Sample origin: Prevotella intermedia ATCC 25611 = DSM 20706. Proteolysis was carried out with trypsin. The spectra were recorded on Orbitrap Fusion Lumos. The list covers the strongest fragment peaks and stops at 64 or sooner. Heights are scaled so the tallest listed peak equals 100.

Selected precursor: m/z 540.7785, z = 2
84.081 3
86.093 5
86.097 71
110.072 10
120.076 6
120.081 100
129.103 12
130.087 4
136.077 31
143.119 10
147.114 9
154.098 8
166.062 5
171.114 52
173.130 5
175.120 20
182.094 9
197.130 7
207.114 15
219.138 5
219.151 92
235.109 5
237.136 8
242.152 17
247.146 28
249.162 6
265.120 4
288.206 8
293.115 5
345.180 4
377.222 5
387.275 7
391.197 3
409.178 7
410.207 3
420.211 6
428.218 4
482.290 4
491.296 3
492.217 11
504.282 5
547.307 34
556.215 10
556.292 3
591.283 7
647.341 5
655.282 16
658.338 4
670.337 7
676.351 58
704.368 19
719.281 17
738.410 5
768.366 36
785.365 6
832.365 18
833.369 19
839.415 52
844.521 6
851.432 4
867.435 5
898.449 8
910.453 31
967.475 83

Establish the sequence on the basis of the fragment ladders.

Converting the precursor at m/z 540.7785 (2+) to neutral mass gives 1079.542 Da.

The y ladder begins at 19.018 (water plus a proton) and is read from the C-terminus:
y1 175.120: +156.102 = R
y2 288.206: +113.086 = L/I
y3 387.275: +99.069 = V
y4 547.307: +160.032 = C(+57.02)
y5 676.351: +129.044 = E
y6 839.415: +163.064 = Y
y7 910.453: +71.038 = A
y8 967.475: +57.022 = G
From: last y ion; to: whole peptide (MH+); difference: 113.07 = L/I

Reading the b ions from the N-terminus, with a proton (1.007) as the start:
b2 171.114: +170.107 = maybe A + V, or G + L/I; order not shown
b3 242.152: +71.038 = A

The spectrum is assigned to LGAYEC[Carbamidomethyl]VIR, calculated mass 1079.543 Da. Caveat: nothing in these steps tells L from I.

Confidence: almost certain, 99%
Annotated peaks: 967.475: y(8), 86.097: L/I immonium, 676.351: y(5), 171.114: b(2), 839.415: y(6), 547.307: y(4), 136.077: Y immonium, 910.453: y(7), 175.120: y(1), 242.152: b(3), 207.114: internal AY-CO, 143.119: a(2), 288.206: y(2), 387.275: y(3), 420.211: y(6)^2+, 235.109: internal AY, 293.115: internal YE, 265.120: internal YE-CO, 658.338: y(5)-H2O
Probably mixed in: FVLYM[Oxidation]M[Oxidation]DK [z=2] - 147.114: y(1), 247.146: b(2), 409.178: y(3), 556.215: y(4), 670.337: b(5), 719.281: y(5), 832.365: y(6)